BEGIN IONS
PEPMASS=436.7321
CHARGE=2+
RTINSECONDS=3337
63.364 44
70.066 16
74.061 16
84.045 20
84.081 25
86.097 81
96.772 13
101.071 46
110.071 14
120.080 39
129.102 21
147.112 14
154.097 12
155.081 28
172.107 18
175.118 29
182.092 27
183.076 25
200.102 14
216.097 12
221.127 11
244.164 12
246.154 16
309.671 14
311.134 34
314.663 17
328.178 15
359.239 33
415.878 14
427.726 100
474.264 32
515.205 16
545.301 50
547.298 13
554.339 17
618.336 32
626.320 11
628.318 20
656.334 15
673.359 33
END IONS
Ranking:
#1 QAQADLAR, near certain, 99%
Monoisotopic mass: 871.4512 Da | Precursor mass error: -1.8 ppm | Share of listed intensity explained: 58% | Cleavages seen: 6 of 7 | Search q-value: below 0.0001 | Precursor neutral mass: 871.450 Da | Residues the ladder does not order: Q1-A2
Peaks accounted for: 427.726 is p-H2O++; 86.097 is immonium L/I; 545.301 is y5; 101.071 is a1; 311.134 is b3-NH3; 359.239 is y3; 673.359 is y6; 474.264 is y4; 175.118 is y1; 182.092 is b2-H2O; 183.076 is b2-NH3; 84.045 is immonium Q-NH3; 172.107 is a2; 246.154 is y2; 328.178 is y6-H2O++; 656.334 is y6-NH3; 200.102 is b2

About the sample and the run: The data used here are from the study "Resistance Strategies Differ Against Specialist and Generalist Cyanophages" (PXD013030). Recorded for this sample: organism: Synechococcus; treatment: cyanophage infection. Proteolytic enzyme: trypsin. Recorded with HCD fragmentation (instrument: Q Exactive).